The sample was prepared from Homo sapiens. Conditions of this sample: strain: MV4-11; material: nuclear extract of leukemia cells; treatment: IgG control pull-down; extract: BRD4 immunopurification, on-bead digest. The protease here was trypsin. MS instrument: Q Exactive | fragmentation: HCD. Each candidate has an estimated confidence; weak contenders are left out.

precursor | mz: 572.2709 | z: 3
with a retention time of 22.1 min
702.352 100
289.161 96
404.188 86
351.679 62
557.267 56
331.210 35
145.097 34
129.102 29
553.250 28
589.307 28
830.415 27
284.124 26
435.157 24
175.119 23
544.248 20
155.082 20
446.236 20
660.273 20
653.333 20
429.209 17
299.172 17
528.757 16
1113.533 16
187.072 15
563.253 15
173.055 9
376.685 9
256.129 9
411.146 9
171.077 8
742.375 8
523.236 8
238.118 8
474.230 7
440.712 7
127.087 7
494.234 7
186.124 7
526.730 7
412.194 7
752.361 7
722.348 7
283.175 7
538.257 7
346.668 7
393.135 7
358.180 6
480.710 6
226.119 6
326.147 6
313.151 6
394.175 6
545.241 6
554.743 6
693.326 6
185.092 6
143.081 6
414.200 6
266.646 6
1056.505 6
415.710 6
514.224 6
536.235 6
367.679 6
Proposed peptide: none found
Observed mass: 1713.791 Da